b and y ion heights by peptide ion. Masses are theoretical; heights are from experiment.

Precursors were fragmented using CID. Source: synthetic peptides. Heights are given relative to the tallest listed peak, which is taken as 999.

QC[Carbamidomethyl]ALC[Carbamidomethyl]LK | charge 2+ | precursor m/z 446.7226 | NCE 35
147.1128 = 51 y1
260.1969 = 182 y2
289.0965 = 62 b2
302.6780 = 9 y5^2
360.1336 = 14 b3
420.2275 = 999 y3
473.2177 = 53 b4
533.3116 = 327 y4
604.3487 = 359 y5
633.2484 = 8 b5
746.3324 = 25 b6
764.3793 = 14 y6

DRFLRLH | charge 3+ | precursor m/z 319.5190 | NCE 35
135.0840 = 1 y2^2
136.5713 = 5 b2^2
156.0768 = 337 y1
210.1055 = 5 b3^2
213.1346 = 19 y3^2
269.1608 = 115 y2
269.6766 = 115 y4^2
272.1353 = 52 b2
343.2108 = 55 y5^2
344.6981 = 999 b5^2
401.2401 = 241 b6^2
419.2037 = 98 b3
421.2614 = 13 y6^2
425.2619 = 83 y3
532.2878 = 41 b4
538.3460 = 31 y4
685.4144 = 5 y5
688.3889 = 1 b5

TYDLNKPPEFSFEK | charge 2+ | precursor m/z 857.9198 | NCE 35
265.1183 = 8 b2
276.1554 = 7 y2
380.1452 = 86 b3
423.2238 = 33 y3
442.2134 = 2 y7^2
465.2400 = 14 b8^2
490.7398 = 5 y8^2
493.2293 = 23 b4
510.2558 = 22 y4
529.7613 = 2 b9^2
554.7873 = 12 y9^2
603.2955 = 4 b10^2
607.2722 = 57 b5
611.8088 = 11 y10^2
646.8115 = 4 b11^2
657.3243 = 62 y5
668.3508 = 61 y11^2
720.3457 = 4 b12^2
725.8643 = 71 y12^2
735.3672 = 50 b6
786.3668 = 24 y6
807.3959 = 22 y13^2
832.4199 = 20 b7
883.4196 = 47 y7
929.4727 = 3 b8
980.4724 = 999 y8
1058.5153 = 71 b9
1108.5674 = 104 y9
1205.5837 = 36 b10
1222.6102 = 91 y10
1292.6157 = 17 b11
1335.6943 = 15 y11
1439.6842 = 19 b12
1450.7213 = 17 y12
1568.7268 = 33 b13

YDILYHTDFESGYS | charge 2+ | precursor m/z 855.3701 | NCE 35
269.1132 = 28 y2
279.0975 = 14 b2
326.1347 = 13 y3
392.1816 = 40 b3
413.1667 = 67 y4
505.2657 = 21 b4
511.2349 = 3 b8^2
542.2093 = 38 y5
603.2409 = 2 y10^2
649.2904 = 16 b10^2
659.7830 = 1 y11^2
668.3290 = 32 b5
689.2777 = 63 y6
692.8064 = 39 b11^2
716.3250 = 18 y12^2
721.3171 = 284 b12^2
802.8488 = 999 b13^2
804.3046 = 35 y7
805.3879 = 68 b6
905.3523 = 20 y8
906.4356 = 67 b7
1021.4625 = 96 b8
1042.4113 = 83 y9
1168.5310 = 167 b9
1205.4746 = 88 y10
1297.5735 = 350 b10
1318.5586 = 48 y11
1384.6056 = 134 b11
1431.6427 = 13 y12
1441.6271 = 279 b12
1546.6697 = 1 y13
1604.6903 = 4 b13

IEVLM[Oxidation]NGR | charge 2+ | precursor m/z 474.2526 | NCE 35
175.1190 = 6 y1
232.1404 = 20 y2
243.1339 = 552 b2
247.1130 = 2 y4^2
303.6550 = 18 y5^2
342.2024 = 206 b3
346.1833 = 116 y3
353.1892 = 182 y6^2
417.7105 = 33 y7^2
455.2864 = 64 b4
493.2188 = 272 y4
602.3218 = 51 b5
606.3028 = 451 y5
705.3712 = 999 y6
716.3647 = 12 b6
773.3862 = 4 b7
834.4138 = 75 y7

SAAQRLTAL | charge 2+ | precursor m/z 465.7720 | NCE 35
132.1019 = 21 y1
159.0764 = 121 b2
203.1390 = 519 y2
230.1135 = 99 b3
257.6403 = 4 b5^2
287.1896 = 1 y5^2
304.1867 = 147 y3
314.1823 = 8 b6^2
358.1721 = 59 b4
364.7061 = 148 b7^2
386.7374 = 735 y7^2
400.2247 = 828 b8^2
417.2708 = 100 y4
422.2560 = 27 y8^2
514.2732 = 151 b5
573.3719 = 198 y5
627.3573 = 361 b6
701.4304 = 214 y6
728.4050 = 999 b7
772.4676 = 356 y7
799.4421 = 415 b8

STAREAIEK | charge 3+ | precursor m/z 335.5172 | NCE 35
138.5813 = 1 y2^2
147.1128 = 20 y1
189.0870 = 100 b2
195.1234 = 4 y3^2
208.6162 = 6 b4^2
230.6419 = 4 y4^2
260.1241 = 2 b3
273.1375 = 6 b5^2
276.1554 = 13 y2
295.1632 = 10 y5^2
308.6561 = 21 b6^2
365.1981 = 4 b7^2
373.2138 = 26 y6^2
389.2395 = 35 y3
408.7323 = 999 y7^2
416.2252 = 8 b4
429.7194 = 20 b8^2
459.2562 = 87 y8^2
460.2766 = 48 y4
545.2678 = 2 b5
589.3192 = 3 y5
616.3049 = 5 b6
729.3890 = 1 b7
745.4203 = 1 y6

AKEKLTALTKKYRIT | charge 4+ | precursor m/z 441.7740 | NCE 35
153.0972 = 2 b4^3
165.0946 = 3 b3^2
195.1290 = 14 y3^2
200.1394 = 147 b2
224.4744 = 7 b6^3
227.4745 = 10 y5^3
229.1421 = 18 b4^2
233.1496 = 19 y2
248.1534 = 2 b7^3
285.8481 = 276 b8^3
303.8554 = 23 y7^3
329.1819 = 105 b3
336.2080 = 76 b6^2
365.2291 = 56 y9^3
371.7265 = 104 b7^2
389.2507 = 68 y3
436.6064 = 2 y11^3
455.2794 = 263 y7^2
457.2769 = 212 b4
459.2818 = 26 b12^3
478.7924 = 24 b9^2
479.3047 = 198 y12^3
511.8215 = 750 y8^2
542.8398 = 192 b10^2
547.3400 = 765 y9^2
552.3140 = 951 y4
565.0172 = 886 y14^3
570.3610 = 94 b5
597.8639 = 999 y10^2
606.8873 = 7 b11^2
654.4059 = 307 y11^2
671.4086 = 45 b6
680.4090 = 348 y5
688.4190 = 3 b12^2
718.4534 = 30 y12^2
742.4457 = 34 b7
766.4696 = 9 b13^2
782.9747 = 57 y13^2
808.5040 = 30 y6
855.5298 = 46 b8
909.5516 = 19 y7
956.5775 = 80 b9
1022.6357 = 2 y8
1093.6729 = 1 y9
1194.7205 = 1 y10
1307.8046 = 1 y11

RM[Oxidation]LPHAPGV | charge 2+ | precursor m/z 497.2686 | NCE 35
175.1077 = 14 y2
272.1605 = 730 y3
289.1583 = 1 y6^2
304.1438 = 6 b2
326.1734 = 106 b5^2
343.1976 = 149 y4
361.6920 = 132 b6^2
410.2184 = 52 b7^2
417.2278 = 62 b3
419.2180 = 12 y8^2
438.7291 = 341 b8^2
480.2565 = 42 y5
514.2806 = 6 b4
577.3093 = 41 y6
651.3395 = 178 b5
690.3933 = 5 y7
722.3766 = 999 b6
819.4294 = 1 b7
837.4287 = 2 y8
876.4509 = 19 b8

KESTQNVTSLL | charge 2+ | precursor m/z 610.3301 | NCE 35
245.1860 = 174 y2
258.1448 = 25 b2
332.2180 = 97 y3
345.1768 = 31 b3
394.2009 = 16 b7^2
433.2657 = 396 y4
444.7247 = 43 b8^2
446.2245 = 80 b4
488.2407 = 156 b9^2
532.3341 = 75 y5
544.7828 = 999 b10^2
574.2831 = 169 b5
646.3770 = 107 y6
688.3260 = 116 b6
774.4356 = 42 y7
787.3945 = 776 b7
875.4833 = 52 y8
888.4421 = 368 b8
962.5153 = 55 y9
975.4742 = 390 b9
1088.5582 = 161 b10
1091.5579 = 193 y10

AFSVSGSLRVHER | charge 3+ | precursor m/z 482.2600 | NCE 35
175.1190 = 26 y1
219.1128 = 92 b2
221.1139 = 5 y3^2
304.1616 = 6 y2
306.1448 = 33 b3
405.2133 = 22 b4
405.2407 = 22 y6^2
441.2205 = 12 y3
448.7567 = 16 y7^2
453.2456 = 34 b9^2
477.2674 = 74 y8^2
492.2453 = 8 b5
502.7798 = 10 b10^2
520.7834 = 138 y9^2
540.2889 = 6 y4
549.2667 = 8 b6
570.3176 = 76 y10^2
571.3093 = 65 b11^2
613.8336 = 999 y11^2
636.2988 = 12 b7
687.3679 = 26 y12^2
696.3900 = 2 y5
749.3828 = 5 b8
809.4741 = 1 y6
896.5061 = 1 y7
905.4839 = 1 b9